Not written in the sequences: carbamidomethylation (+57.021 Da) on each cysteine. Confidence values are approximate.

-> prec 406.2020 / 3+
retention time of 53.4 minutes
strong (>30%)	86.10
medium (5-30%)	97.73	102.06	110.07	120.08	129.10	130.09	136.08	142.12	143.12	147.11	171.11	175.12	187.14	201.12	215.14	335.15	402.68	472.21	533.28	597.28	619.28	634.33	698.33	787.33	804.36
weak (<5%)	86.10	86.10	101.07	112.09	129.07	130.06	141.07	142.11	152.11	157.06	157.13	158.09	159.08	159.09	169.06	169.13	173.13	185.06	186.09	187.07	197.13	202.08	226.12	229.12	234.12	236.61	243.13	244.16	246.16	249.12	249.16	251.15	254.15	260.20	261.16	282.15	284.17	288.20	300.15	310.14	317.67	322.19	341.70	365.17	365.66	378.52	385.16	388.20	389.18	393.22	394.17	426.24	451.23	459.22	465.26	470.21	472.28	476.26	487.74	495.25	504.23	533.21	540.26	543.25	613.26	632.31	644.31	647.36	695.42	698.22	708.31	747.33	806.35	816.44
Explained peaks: 175.12 = y1 | 335.15 = y2 | 472.21 = y3 | 236.61 = y3²⁺ | 619.28 = y4 | 310.14 = y4²⁺ | 747.33 = y5 | 804.36 = y6 | 402.68 = y6²⁺ | 459.22 = y7²⁺ | 487.74 = y8²⁺ | 243.13 = b2 | 300.15 = b3 | 158.09 = y1-NH3 | 365.66 = y5-NH3²⁺ | 787.33 = y6-NH3 | 394.17 = y6-NH3²⁺ | 543.25 = y9-H2O²⁺ | 282.15 = b3-H2O | 215.14 = a2 | 143.12 = int(GI-CO) | 159.08 = int(EG-CO) | 169.06 = int(EG-H2O) | 171.11 = int(GI) | 186.09 = int(GQ) | 187.07 = int(EG) | 470.21 = int(GQFH) | 86.10 = imm L/I | 101.07 = imm Q | 102.06 = imm E | 110.07 = imm H | 112.09 = imm R-NH3 | 120.08 = imm F
Proposed peptide: LEGIGQFHCR, confident
Modified residues: only the fixed ones; Elemental formula: C52H81N17O15S; Calculated mass: 1215.5819 Da; Cleavages seen: 8 of 9; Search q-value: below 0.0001; Stretches of unproven order: L1-E2

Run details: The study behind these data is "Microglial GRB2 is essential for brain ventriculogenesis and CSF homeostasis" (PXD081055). The sample is from Mus musculus. Whole brain lysed in RIPA, reduced, alkylated, chloroform/methanol precipitated, LysC/trypsin digested, C18 desalted; nanoLC (nanoACQUITY C18, 180 min gradient) on Q Exactive Plus, data-dependent top-20 HCD, label-free quantification. Recorded for this sample: material: whole brain; genotype: microglia-specific Grb2 knockout (Cx3cr1-Cre Grb2 fl/fl); health: hydrocephalus. Protein cleavage by trypsin. Fragment spectra were generated by HCD and measured on Q Exactive Plus.